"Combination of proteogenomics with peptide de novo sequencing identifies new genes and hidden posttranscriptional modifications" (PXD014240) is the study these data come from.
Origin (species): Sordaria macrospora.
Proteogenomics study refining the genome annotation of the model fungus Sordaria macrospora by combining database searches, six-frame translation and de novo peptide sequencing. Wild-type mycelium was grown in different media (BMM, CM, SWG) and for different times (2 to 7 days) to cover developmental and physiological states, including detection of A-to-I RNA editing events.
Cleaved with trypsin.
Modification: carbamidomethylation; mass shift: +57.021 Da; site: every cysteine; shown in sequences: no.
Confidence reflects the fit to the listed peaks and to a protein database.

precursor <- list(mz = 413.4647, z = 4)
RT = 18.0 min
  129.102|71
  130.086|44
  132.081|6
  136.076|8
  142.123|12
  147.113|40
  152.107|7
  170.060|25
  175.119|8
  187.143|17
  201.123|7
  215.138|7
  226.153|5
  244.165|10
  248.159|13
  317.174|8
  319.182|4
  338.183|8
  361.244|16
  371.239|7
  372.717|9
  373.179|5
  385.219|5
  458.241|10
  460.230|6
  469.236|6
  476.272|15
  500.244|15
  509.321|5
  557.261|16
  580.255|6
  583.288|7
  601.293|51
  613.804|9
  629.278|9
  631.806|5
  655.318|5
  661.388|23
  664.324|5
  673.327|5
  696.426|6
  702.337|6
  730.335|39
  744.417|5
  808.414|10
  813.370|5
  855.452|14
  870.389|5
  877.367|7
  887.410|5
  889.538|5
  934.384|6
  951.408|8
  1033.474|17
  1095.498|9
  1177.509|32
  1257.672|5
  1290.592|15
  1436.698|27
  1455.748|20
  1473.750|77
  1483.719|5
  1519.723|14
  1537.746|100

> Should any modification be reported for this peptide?
Yes - oxidation on M8.

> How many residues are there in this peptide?
The peptide is 14 residues long.

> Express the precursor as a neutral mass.
1649.830 Da, which is the difference m/z − 1.00728 multiplied by 4.

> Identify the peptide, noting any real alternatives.
LTDRLDEM[Oxidation]GKDLTK
How sure: 99%

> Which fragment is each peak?
* 147.11 = y1+
* 248.16 = y2+
* 361.24 = y3+
* 476.27 = y4+
* 661.39 = y6+
* 808.41 = y7+
* 469.24 = y8++
* 583.29 = y10++
* 1436.70 = y12+
* 1537.75 = y13+
* 215.14 = b2+
* 1290.59 = b11+
* 702.34 = b12++
* 129.10 = y1-H2O+
* 130.09 = y1-NH3+
* 744.42 = y7-CH4SO+
* 460.23 = y8-H2O++
* 1257.67 = y11-CH4SO+
* 1473.75 = y13-CH4SO+
* 1519.72 = y13-H2O+
* 187.14 = a2+
* 373.18 = int. TDR
* 385.22 = int. DRL
* 500.24 = int. DRLD

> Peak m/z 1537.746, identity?
m/z 1537.746 represents y13+, namely the last 13 residues (TDRLDEMGKDLTK), charge 1+.

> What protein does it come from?
Nucleoporin NSP1 (SMACR_00627, A0A8S8ZWC7), residues 583 to 596.

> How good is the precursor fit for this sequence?
Referenced to the computed m/z of 413.4646, the error is +0.2 ppm.